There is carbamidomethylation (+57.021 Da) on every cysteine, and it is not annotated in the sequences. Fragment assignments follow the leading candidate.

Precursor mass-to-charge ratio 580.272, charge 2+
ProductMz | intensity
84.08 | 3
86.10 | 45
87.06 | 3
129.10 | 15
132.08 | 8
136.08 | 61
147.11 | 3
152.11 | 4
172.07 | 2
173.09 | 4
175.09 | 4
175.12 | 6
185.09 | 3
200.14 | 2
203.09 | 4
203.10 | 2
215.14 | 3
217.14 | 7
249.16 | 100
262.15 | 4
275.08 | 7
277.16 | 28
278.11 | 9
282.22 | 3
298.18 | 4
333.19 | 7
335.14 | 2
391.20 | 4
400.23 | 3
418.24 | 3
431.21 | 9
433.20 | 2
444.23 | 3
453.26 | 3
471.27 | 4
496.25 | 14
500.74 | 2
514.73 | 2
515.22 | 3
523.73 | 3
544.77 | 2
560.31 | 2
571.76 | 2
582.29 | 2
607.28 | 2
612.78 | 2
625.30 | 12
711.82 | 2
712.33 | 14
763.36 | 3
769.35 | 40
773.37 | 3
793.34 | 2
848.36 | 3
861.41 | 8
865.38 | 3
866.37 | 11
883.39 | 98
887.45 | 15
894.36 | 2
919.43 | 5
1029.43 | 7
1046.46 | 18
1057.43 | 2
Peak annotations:
175.12  y1 +R
262.15  y2 +S
333.19  y3 +A
496.25  y4 +Y
625.30  y5 +E
712.33  y6 +S
769.35  y7 +G
883.39  y8 +N
1046.46  y9 +Y
523.73  y9^2+
277.16  b2 +IY
391.20  b3 +N
865.38  y8-18
866.37  y8-17
433.20  y8-18^2+
1029.43  y9-17
514.73  y9-18^2+
515.22  y9-17^2+
249.16  a2
571.76  parent-17^2+
172.07  internal NG
278.11  internal YN
335.14  internal YNG
86.10  imm. L/I
87.06  imm. N
136.08  imm. Y
Leading candidate: IYNGSEYASR 99%
PTMs: none; Chemical formula: C50H74N14O18; Calculated monoisotopic mass: 1158.5306 Da; Bond coverage: 9 of 9; Neutral mass: 1158.529 Da; Residues whose order the peaks leave open: none

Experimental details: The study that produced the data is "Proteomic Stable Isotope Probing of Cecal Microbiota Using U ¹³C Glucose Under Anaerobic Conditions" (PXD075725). Recorded for this sample: organism: mouse cecal microbiota; treatment: 100% U-13C glucose labelling; medium: deoxygenated M9 medium with 0.3 g/L sodium thioglycolate; setting: anaerobic incubation. The digesting enzyme was trypsin. Instrument: Orbitrap Fusion Lumos; fragmentation: HCD.